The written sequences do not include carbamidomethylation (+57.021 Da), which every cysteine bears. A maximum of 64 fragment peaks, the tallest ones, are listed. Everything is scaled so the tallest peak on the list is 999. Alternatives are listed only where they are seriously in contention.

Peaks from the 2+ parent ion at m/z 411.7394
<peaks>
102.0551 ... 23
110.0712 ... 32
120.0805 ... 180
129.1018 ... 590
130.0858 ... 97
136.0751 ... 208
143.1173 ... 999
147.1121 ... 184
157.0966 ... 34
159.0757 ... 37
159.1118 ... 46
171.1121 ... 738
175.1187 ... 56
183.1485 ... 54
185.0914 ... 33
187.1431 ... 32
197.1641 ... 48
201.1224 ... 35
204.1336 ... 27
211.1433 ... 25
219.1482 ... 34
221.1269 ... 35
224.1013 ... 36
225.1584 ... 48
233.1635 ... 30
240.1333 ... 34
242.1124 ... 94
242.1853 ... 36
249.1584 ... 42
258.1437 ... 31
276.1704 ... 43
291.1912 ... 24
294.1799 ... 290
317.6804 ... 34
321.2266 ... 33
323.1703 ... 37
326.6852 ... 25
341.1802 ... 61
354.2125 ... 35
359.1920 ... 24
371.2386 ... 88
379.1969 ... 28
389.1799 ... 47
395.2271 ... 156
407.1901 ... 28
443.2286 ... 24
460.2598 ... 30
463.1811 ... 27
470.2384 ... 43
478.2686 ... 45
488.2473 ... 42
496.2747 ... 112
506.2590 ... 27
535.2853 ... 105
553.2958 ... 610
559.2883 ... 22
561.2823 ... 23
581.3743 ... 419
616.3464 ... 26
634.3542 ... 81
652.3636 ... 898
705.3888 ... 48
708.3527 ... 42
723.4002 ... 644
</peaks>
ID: VAVGTTFK
Estimated confidence: 99%
PTMs: none
Elemental formula: C38H63N9O11
Mass error: -0.6 ppm
Source protein: Protein disulfide-isomerase 2 (pdi2, Q54EN4)
Measured neutral mass: 821.464 Da
Explained peaks:
<peaks>
102.0551 ... 23 (?)
110.0712 ... 32 (?)
120.0805 ... 180 (immonium F)
129.1018 ... 590 (y1-H2O)
130.0858 ... 97 (y1-NH3)
136.0751 ... 208 (?)
143.1173 ... 999 (a2)
147.1121 ... 184 (y1)
157.0966 ... 34 (VG internal)
159.0757 ... 37 (GT internal)
159.1118 ... 46 (?)
171.1121 ... 738 (b2)
175.1187 ... 56 (?)
183.1485 ... 54 (?)
185.0914 ... 33 (?)
187.1431 ... 32 (?)
197.1641 ... 48 (?)
201.1224 ... 35 (?)
204.1336 ... 27 (?)
211.1433 ... 25 (?)
219.1482 ... 34 (?)
221.1269 ... 35 (?)
224.1013 ... 36 (?)
225.1584 ... 48 (?)
233.1635 ... 30 (?)
240.1333 ... 34 (VGT-H2O internal)
242.1124 ... 94 (?)
242.1853 ... 36 (a3)
249.1584 ... 42 (?)
258.1437 ... 31 (VGT internal)
276.1704 ... 43 (y2-H2O)
291.1912 ... 24 (?)
294.1799 ... 290 (y2)
317.6804 ... 34 (y6-H2O^2+)
321.2266 ... 33 (?)
323.1703 ... 37 (?)
326.6852 ... 25 (y6^2+)
341.1802 ... 61 (?)
354.2125 ... 35 (?)
359.1920 ... 24 (VGTT internal)
371.2386 ... 88 (?)
379.1969 ... 28 (?)
389.1799 ... 47 (?)
395.2271 ... 156 (y3)
407.1901 ... 28 (GTTF internal)
443.2286 ... 24 (?)
460.2598 ... 30 (?)
463.1811 ... 27 (?)
470.2384 ... 43 (?)
478.2686 ... 45 (y4-H2O)
488.2473 ... 42 (?)
496.2747 ... 112 (y4)
506.2590 ... 27 (?)
535.2853 ... 105 (y5-H2O)
553.2958 ... 610 (y5)
559.2883 ... 22 (?)
561.2823 ... 23 (?)
581.3743 ... 419 (?)
616.3464 ... 26 (?)
634.3542 ... 81 (y6-H2O)
652.3636 ... 898 (y6)
705.3888 ... 48 (y7-H2O)
708.3527 ... 42 (?)
723.4002 ... 644 (y7)
</peaks>

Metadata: Species listed for the study: Dictyostelium discoideum and Salmonella enterica subsp. enterica serovar Typhimurium str. 14028S. Experimental condition: fraction: gel slice 6. Protease for the digest: trypsin. Instrument = Q Exactive; fragmentation = HCD.